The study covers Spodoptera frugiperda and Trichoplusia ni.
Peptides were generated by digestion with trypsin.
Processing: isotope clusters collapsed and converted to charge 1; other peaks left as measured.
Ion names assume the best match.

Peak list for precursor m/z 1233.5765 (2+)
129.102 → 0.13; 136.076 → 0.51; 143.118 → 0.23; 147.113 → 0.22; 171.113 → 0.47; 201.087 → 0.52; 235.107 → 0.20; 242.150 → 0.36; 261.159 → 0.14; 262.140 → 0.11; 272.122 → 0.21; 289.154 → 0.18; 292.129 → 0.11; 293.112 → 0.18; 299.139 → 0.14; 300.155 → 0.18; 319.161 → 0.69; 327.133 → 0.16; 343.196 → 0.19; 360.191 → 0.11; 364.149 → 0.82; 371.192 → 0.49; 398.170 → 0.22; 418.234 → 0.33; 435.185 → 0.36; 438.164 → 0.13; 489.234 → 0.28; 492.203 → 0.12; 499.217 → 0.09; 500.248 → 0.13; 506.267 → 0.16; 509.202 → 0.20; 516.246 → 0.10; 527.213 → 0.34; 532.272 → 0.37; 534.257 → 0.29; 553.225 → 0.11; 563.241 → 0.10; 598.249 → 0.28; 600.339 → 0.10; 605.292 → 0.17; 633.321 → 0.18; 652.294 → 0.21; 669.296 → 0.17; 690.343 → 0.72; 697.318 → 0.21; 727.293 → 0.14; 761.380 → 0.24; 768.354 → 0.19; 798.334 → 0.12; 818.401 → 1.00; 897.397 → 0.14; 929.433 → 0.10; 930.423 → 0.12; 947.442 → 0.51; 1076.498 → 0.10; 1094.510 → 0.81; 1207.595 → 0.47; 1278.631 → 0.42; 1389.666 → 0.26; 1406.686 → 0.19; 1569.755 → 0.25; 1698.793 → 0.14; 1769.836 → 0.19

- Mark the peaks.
  147.113 (y1) | 262.140 (y2) | 319.161 (y3) | 418.234 (y4) | 532.272 (y5) | 633.321 (y6) | 690.343 (y7) | 761.380 (y8) | 818.401 (y9) | 947.442 (y10) | 1094.510 (y11) | 1207.595 (y12) | 1278.631 (y13) | 1406.686 (y14) | 1569.755 (y15) | 1698.793 (y16) | 1769.836 (y17) | 171.113 (b2) | 242.150 (b3) | 371.192 (b4) | 534.257 (b5) | 697.318 (b6) | 768.354 (b7) | 897.397 (b8) | 129.102 (y1-18) | 929.433 (y10-18) | 930.423 (y10-17) | 1076.498 (y11-18) | 1389.666 (y14-17) | 516.246 (b5-18) | 143.118 (a2) | 343.196 (a4) | 201.087 (internal-AE) | 235.107 (internal-YA) | 261.159 (internal-LF) | 272.122 (internal-VGD) | 292.129 (internal-YQ) | 293.112 (internal-EY) | 299.139 (internal-YY-28) | 300.155 (internal-VAE) | 327.133 (internal-YY) | 364.149 (internal-AEY) | 398.170 (internal-YYA) | 527.213 (internal-AEYY) | 136.076 (immonium Y)

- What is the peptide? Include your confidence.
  {"AVAEYYAEYQALFEGAGTNVGDK": "almost certain, 99%"}

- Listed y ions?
  y1, y2, y3, y4, y5, y6, y7, y8, y9, y10, y11, y12, y13, y14, y15, y16 and y17.

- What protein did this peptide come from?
  V-type proton ATPase subunit (LOC118273199, A0A2H1VEI1, Spodoptera frugiperda), residues 263 to 285 (shared; other genes: 1).

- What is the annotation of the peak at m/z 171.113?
  The ion observed at m/z 171.113 is b2. It represents the first 2 residues (AV), charge 1+.

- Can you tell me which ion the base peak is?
  It is y9 at m/z 818.401: the last 9 residues (GAGTNVGDK), charge 1+.